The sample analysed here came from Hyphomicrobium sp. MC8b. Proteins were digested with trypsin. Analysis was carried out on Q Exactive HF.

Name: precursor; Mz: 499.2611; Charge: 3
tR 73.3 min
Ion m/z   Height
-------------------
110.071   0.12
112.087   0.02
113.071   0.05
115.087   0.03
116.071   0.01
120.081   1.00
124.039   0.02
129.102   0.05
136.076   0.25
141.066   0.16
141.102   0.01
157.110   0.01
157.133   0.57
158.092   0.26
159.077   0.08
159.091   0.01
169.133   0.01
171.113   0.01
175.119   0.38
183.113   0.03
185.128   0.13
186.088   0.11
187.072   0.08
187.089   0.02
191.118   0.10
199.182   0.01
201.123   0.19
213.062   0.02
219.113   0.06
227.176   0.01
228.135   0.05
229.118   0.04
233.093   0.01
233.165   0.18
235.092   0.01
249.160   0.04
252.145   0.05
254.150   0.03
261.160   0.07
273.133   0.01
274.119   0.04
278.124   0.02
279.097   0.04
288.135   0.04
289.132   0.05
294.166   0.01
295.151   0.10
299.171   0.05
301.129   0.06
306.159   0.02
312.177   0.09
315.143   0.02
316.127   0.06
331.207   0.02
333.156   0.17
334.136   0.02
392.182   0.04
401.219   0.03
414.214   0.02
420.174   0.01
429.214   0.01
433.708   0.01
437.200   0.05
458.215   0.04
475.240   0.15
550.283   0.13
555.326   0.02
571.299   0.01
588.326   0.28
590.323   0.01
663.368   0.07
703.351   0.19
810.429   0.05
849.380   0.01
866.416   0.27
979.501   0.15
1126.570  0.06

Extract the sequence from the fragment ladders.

Precursor at m/z 499.2611 and 3+, hence neutral mass 1494.761 Da.

y series (read from the C-terminus; start 19.018, water plus a proton):
y1 175.119: +156.101 = R
y2 312.177: +137.058 = H
y3 475.240: +163.063 = Y
y4 588.326: +113.086 = L/I
y5 703.351: +115.025 = D
y6 866.416: +163.065 = Y
y7 979.501: +113.085 = L/I
y8 1126.570: +147.069 = F
Subtract the last y ion from the whole peptide (MH+): 369.20 = an open gap

Series: b; read from: N-terminus; start: a proton (1.007):
b2 185.128: +184.121 = maybe A + L/I; order not shown
b3 299.171: +114.043 = N

Between the cleavages of b 299.171 and y 1126.570, by the precursor mass: 71.04 = A

The steps fix <184.121>NAFLYDLYHR, where a mass stands for residues that they leave open. L = Leu or Ile.

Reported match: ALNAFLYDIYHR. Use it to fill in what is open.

AL accounts for the 184.121 gap (calc. 184.121).
Whole peptide: calculated 1494.762 Da, measured 1494.761.

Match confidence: very strong
Ion assignments: 175.119 y1+, 312.177 y2+, 475.240 y3+, 588.326 y4+, 703.351 y5+, 866.416 y6+, 433.708 y6++, 979.501 y7+, 1126.570 y8+, 185.128 b2+, 299.171 b3+, 157.110 y1-H2O+, 158.092 y1-NH3+, 294.166 y2-H2O+, 295.151 y2-NH3+, 458.215 y3-NH3+, 571.299 y4-NH3+, 157.133 a2+, 186.088 NA internal, 191.118 AF-CO internal, 201.123 DI-CO internal, 219.113 AF internal, 228.135 LN internal, 229.118 DI internal, 233.165 FL-CO internal, 261.160 FL internal, 273.133 YH-CO internal, 279.097 YD internal, 301.129 YH internal, 333.156 NAF internal, 392.182 LYD internal, 414.214 IYH internal, 110.071 imm(H), 112.087 imm(R-NH3), 120.081 imm(F), 136.076 imm(Y), 187.089 NA internal isotope